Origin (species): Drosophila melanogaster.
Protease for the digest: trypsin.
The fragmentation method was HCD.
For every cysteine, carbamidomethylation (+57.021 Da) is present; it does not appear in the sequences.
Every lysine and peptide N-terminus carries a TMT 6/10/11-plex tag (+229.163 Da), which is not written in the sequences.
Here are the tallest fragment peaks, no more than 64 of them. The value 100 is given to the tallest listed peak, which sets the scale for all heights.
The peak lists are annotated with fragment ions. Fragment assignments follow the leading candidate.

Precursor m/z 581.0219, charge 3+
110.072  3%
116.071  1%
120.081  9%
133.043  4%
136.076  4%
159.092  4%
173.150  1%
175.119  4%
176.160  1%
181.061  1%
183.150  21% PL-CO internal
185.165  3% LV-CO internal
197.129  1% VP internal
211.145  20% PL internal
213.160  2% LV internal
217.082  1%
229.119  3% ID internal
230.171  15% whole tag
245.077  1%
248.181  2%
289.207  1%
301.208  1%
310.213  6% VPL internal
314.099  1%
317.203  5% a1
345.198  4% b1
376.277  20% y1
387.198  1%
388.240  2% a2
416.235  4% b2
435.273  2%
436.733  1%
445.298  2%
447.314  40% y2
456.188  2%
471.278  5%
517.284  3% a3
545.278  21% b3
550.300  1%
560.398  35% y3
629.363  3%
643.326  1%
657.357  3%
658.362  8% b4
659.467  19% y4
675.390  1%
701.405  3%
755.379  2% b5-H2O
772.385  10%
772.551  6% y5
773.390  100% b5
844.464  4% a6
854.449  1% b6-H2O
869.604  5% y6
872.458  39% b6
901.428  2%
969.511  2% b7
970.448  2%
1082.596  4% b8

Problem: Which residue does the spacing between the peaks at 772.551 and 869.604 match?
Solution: Measured gap 97.053 versus residue mass 97.053: a match to proline (P).

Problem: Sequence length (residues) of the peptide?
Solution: The peptide is 12 residues long.

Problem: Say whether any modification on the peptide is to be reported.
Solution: No, nothing to report.

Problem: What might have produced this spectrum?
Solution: DAEIDVPLVLAK
ID confidence: secure

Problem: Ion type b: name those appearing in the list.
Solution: b1, b2, b3, b4, b5, b6, b7 and b8.

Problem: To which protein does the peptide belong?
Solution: Eukaryotic translation initiation factor 3 subunit C (eIF3c, A1ZAX1), residues 300 to 311.